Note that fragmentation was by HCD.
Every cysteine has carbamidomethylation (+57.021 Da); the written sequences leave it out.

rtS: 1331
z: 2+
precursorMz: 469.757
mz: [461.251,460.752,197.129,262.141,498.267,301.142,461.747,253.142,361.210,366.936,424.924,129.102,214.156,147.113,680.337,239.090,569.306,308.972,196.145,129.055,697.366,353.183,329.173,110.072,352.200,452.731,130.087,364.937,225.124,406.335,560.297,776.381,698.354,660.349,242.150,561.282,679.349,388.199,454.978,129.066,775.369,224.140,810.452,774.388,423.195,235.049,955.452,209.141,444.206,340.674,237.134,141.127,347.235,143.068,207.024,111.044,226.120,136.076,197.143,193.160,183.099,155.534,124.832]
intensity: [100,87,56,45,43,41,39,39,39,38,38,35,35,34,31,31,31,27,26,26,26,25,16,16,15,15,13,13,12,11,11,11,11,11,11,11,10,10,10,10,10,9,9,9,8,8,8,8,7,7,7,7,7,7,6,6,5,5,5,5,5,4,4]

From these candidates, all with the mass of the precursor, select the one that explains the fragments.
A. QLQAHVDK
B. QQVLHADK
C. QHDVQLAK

A, namely QLQAHVDK. Matched b and y ion counts: 8 for A, 3 for B and 2 for C.

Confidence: firm
Marked peaks: immonium H at 110.072; y1-18 at 129.102; y1-17 at 130.087; y1 at 147.113; HV-28 internal at 209.141; a2 at 214.156; b2-18 at 224.140; b2-17 at 225.124; HV internal at 237.134; b2 at 242.150; y2 at 262.141; y6-17^2 at 340.674; b3-18 at 352.200; b3-17 at 353.183; y3 at 361.210; precursor-18^2 at 460.752; precursor-18^2 isotope at 461.251; y4 at 498.267; b5-18 at 560.297; b5-17 at 561.282; y5 at 569.306; b6-17 at 660.349; y6-18 at 679.349; y6-17 at 680.337; y6 at 697.366; b7-18 at 774.388; b7-17 at 775.369; y7 at 810.452